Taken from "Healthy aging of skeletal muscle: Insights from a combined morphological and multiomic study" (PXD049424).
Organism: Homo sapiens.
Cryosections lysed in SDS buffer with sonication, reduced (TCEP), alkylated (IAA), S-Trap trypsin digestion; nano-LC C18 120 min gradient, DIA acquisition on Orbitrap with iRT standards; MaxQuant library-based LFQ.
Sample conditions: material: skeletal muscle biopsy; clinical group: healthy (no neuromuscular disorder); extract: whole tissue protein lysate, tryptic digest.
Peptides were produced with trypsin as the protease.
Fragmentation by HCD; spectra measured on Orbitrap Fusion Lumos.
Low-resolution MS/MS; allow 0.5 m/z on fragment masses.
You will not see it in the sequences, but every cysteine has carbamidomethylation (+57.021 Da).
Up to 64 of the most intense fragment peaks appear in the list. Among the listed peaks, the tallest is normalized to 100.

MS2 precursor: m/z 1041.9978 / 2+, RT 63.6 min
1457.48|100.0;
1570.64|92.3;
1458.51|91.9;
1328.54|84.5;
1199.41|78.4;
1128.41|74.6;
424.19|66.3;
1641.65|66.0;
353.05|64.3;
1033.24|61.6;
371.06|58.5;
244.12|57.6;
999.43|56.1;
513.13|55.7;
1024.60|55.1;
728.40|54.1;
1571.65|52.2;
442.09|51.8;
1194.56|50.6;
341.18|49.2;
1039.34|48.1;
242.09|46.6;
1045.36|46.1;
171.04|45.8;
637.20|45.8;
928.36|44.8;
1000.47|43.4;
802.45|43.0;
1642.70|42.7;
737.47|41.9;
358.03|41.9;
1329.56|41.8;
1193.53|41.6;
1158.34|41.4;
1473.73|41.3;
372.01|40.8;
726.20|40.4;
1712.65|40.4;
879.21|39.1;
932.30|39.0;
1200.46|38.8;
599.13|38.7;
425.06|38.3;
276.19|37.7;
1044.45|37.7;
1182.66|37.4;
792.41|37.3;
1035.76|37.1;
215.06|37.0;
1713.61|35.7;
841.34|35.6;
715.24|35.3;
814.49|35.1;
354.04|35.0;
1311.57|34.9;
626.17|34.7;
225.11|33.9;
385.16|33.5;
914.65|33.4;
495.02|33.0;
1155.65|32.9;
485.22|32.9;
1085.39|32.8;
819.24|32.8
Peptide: ELQAALEEAEASLEHEEGK
Confidence: weak, 50%
Lower-ranked matches: EIQAALEEAEASLEHEEGK (weak, 50%)
The sequence fits with Ile and with Leu.
Neutral mass: 2081.981 Da
Ions assigned (best match): y13 = 1457.48 | y14 = 1570.64 | y13 13C = 1458.51 | y12 = 1328.54 | y11 = 1199.41 | y10 = 1128.41 | y15 = 1641.65 | b3-H2O = 353.05 | precursor-H2O++ = 1033.24 | b3 = 371.06 | y9 = 999.43 | b5 = 513.13 | y14 13C = 1571.65 | b4 = 442.09 | y8 = 928.36 | y9 13C = 1000.47 | y15 13C = 1642.70 | y12 13C = 1329.56 | y16 = 1712.65 | y11 13C = 1200.46 | y5 = 599.13 | a2 = 215.06 | y16 13C = 1713.61 | y7 = 841.34 | b6 = 626.17